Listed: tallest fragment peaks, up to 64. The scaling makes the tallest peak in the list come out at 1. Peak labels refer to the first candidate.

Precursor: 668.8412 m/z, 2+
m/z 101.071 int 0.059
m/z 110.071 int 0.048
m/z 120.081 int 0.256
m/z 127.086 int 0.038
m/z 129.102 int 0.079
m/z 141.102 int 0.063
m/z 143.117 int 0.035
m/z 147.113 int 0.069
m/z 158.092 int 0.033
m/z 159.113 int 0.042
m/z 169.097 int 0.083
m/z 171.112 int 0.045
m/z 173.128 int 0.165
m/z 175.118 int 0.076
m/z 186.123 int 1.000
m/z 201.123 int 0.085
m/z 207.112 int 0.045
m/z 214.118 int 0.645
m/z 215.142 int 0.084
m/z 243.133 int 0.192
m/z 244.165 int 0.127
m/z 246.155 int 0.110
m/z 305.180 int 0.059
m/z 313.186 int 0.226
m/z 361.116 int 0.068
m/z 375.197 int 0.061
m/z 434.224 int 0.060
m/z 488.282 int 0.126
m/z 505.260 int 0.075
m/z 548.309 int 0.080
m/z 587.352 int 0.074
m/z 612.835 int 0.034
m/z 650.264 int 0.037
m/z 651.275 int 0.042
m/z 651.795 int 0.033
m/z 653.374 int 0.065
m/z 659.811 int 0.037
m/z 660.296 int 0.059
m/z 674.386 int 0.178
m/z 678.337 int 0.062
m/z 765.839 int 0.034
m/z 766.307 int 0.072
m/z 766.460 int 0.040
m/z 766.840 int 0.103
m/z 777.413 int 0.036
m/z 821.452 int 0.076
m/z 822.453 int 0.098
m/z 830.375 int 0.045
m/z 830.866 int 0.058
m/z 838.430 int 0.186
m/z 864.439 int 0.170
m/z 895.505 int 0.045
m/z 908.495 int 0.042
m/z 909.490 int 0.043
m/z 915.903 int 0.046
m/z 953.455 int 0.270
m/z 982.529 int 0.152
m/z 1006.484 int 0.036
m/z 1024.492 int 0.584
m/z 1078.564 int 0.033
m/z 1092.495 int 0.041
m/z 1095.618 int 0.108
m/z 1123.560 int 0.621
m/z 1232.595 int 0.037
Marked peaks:
| m/z | ion |
|---|---|
| 147.113 | y1 +K |
| 305.180 | y3 +GT |
| 434.224 | y4 +E |
| 505.260 | y5 +A |
| 838.430 | y8 +GIY |
| 953.455 | y9 +D |
| 1024.492 | y10 +A |
| 1123.560 | y11 +V |
| 214.118 | b2 +NV |
| 313.186 | b3 +V |
| 129.102 | y1-H2O |
| 1006.484 | y10-H2O |
| 186.123 | a2 |
| 143.117 | int VA-CO |
| 171.112 | int VA |
Suggested sequence: NVVADGIYAEGTK, very high, 99%
Chemical formula: C58H93N15O21
Matched intensity: 52%
Bond coverage: 8 of 12
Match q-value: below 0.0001
Precursor neutral mass: 1335.668 Da
Residues whose order the peaks leave open: N1-V2, G6-Y8, G11-T12
Probably co-isolated: SIVC(+57.02)HRPDHESPDQTSFSVIEAR (4+), giving y1 175.118, b2 201.123, y2 246.155, y3 375.197, y4 488.282, y5 587.352, y6 674.386, y7 821.452

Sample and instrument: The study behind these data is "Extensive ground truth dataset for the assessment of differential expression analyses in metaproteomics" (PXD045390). The peptides come from proteins digested with trypsin. Peptides were fragmented with HCD and the spectra were recorded on Orbitrap Exploris 480.